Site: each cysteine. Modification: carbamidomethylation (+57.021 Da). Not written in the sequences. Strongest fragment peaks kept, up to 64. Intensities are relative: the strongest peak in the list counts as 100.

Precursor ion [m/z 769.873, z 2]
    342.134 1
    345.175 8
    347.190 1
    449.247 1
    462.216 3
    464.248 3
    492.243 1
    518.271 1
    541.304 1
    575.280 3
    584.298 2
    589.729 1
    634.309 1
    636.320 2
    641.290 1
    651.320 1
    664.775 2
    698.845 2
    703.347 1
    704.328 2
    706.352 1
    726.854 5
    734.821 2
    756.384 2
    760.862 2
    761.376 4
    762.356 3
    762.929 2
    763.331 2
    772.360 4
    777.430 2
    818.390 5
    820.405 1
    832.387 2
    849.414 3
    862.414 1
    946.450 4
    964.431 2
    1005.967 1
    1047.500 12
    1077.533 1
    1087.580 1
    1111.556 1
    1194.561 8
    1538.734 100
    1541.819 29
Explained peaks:
347.190 y3
462.216 y4
818.390 y7
946.450 y8
1047.500 y9
1194.561 y10
345.175 b3
492.243 b4
849.414 b7
964.431 b8
1077.533 b9
575.280 b5-18
703.347 b6-18
704.328 b6-17
832.387 b7-17
464.248 a4
760.862 p-18^2
1538.734 p
Candidates, best first: {"SGK[Lactyl]FTQQDIDEAK": "moderate, 75%"}
Neutral mass: 1537.731 Da

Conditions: In terms of species, the sample is from Mus musculus. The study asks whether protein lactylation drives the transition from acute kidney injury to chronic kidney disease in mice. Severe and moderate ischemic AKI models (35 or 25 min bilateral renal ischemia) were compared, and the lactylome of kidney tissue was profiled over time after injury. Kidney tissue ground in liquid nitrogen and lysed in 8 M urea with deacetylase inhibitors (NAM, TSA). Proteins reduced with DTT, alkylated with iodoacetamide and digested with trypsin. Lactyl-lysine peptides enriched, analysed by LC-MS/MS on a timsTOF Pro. Conditions of this sample: material: kidney. Peptides were produced with trypsin as the protease. Source instrument: timsTOF Pro. Note that fragments of known charge are reported as if singly charged.